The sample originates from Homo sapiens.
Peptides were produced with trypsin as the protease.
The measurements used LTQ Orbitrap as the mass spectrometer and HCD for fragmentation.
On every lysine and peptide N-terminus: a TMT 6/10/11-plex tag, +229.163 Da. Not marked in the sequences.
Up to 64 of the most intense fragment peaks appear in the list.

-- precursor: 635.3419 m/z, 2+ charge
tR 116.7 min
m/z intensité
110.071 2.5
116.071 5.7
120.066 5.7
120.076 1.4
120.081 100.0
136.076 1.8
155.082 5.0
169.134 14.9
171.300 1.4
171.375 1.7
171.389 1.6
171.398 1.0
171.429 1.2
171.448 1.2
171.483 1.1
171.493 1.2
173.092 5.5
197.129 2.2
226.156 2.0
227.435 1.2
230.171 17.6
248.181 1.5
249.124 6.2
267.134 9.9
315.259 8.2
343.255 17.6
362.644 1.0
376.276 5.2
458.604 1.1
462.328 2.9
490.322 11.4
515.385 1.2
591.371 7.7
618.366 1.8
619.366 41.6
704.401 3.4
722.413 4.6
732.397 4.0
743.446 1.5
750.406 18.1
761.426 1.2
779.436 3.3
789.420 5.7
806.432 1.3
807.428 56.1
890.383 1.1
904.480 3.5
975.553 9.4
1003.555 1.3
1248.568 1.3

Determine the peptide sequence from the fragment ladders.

For the precursor at m/z 635.3419 in charge state 2+, the neutral mass is 1268.669 Da.

b ions read from the N-terminal end; the starting point is a proton (1.007):
b1 343.255: +342.248 = L/I with the terminal +229.16
b2 490.322: +147.067 = F
b3 619.366: +129.044 = E
b4 750.406: +131.040 = M
b5 807.428: +57.022 = G
b6 904.480: +97.052 = P
b7 1003.555: +99.075 = V
Mass difference, last b ion to MH+ minus H2O: 248.11 = possibly F + T (order not shown)

Sequence with mass gaps: LFEMGPV<gap 248.11>. Mass does not tell L from I, so L stands for either.

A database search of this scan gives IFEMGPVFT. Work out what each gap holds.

The gap of 248.11 is FT, calculated 248.116.
Calculated mass 1268.668 Da; observed 1268.669 Da.

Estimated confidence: 99%
Ions assigned:
120.066	y1
120.081	imm F
155.082	internal-GP
169.134	internal-PV-28
197.129	internal-PV
230.171	intact tag
249.124	y2-18
267.134	y2
315.259	a1
343.255	b1
462.328	a2
490.322	b2
591.371	a3
619.366	b3
722.413	a4
732.397	b4-18
750.406	b4
779.436	a5
789.420	b5-18
807.428	b5
904.480	b6
975.553	a7
1003.555	b7